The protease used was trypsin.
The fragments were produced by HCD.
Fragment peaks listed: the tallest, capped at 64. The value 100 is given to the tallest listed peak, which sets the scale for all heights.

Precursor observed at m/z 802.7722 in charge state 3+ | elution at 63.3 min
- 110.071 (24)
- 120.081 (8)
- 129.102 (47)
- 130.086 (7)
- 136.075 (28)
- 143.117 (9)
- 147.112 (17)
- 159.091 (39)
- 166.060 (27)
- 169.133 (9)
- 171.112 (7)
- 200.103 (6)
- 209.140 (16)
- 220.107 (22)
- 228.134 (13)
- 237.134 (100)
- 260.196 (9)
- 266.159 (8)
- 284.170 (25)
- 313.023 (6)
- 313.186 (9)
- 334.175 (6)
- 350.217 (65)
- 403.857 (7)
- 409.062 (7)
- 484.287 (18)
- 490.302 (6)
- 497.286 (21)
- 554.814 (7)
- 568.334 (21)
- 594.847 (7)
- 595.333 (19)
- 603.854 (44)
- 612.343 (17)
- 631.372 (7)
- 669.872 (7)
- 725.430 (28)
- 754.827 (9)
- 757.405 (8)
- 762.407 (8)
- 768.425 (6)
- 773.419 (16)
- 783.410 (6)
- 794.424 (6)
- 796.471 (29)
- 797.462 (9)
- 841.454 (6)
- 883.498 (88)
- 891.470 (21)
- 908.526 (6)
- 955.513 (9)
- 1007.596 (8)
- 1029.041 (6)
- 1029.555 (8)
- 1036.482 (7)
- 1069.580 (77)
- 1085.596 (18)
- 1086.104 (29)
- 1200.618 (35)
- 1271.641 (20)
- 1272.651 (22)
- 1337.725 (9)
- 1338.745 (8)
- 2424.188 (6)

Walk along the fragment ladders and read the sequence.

In neutral form, the 3+ precursor at m/z 802.7722 has a mass of 2405.295 Da.

y series, reading in from the C-terminus, initial value water plus a proton (19.018):
y1 147.112: +128.094 = K
y2 284.170: +137.058 = H
y4 484.287: +200.117 = possibly L/I + S, or T + V
y5 612.343: +128.056 = Q
y6 725.430: +113.087 = L/I
y7 796.471: +71.041 = A
y8 883.498: +87.027 = S
y9 1069.580: +186.082 = W
y10 1200.618: +131.038 = M
y11 1271.641: +71.023 = A
Whole peptide (MH+) minus the last y ion: 1134.66 = unidentified residues

b ladder from the N-terminus, baseline proton = 1.007:
b2 237.134: +236.127 = possibly H + V
b3 350.217: +113.083 = L/I
b4 497.286: +147.069 = F
b? 908.526: +411.240 = unidentified residues
b? 1007.596: +99.070 = V
b? 1337.725: +330.129 = unidentified residues

b 1007.596 plus y 1271.641 differs from the neutral mass plus two protons by 128.07 = Q

That gives [gap 236.127]LF[gap 411.240]VQAMWSALQ[gap 200.117]HK; these steps do not settle the rest. Leu and Ile weigh the same, so both are written L.

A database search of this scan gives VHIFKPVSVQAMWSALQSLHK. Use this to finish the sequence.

VH weighs 236.127, for the gap of 236.127.
KPVS weighs 411.248, for the gap of 411.240.
SL weighs 200.116, for the gap of 200.117.
Total: 2405.304 Da calculated, 2405.295 Da from the precursor.

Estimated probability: 0.99
Peak identities: 110.071 is imm H; 120.081 is imm F; 129.102 is y1-H2O; 130.086 is y1-NH3; 147.112 is y1; 159.091 is imm W; 200.103 is internal-QA; 209.140 is a2; 228.134 is internal-VQ; 237.134 is b2; 266.159 is y2-H2O; 284.170 is y2; 313.186 is internal-ALQ; 350.217 is b3; 484.287 is y4; 497.286 is b4; 568.334 is b10 2+; 594.847 is b11-H2O 2+; 595.333 is b11-NH3 2+; 603.854 is b11 2+; 612.343 is y5; 725.430 is y6; 762.407 is b13 2+; 796.471 is y7; 841.454 is b15 2+; 883.498 is y8; 891.470 is y16 2+; 908.526 is b8; 955.513 is y17 2+; 1007.596 is b9; 1029.041 is y18 2+; 1069.580 is y9; 1085.596 is y19 2+; 1086.104 is y19 2+ isotope; 1200.618 is y10; 1271.641 is y11; 1272.651 is y11 isotope; 1337.725 is b12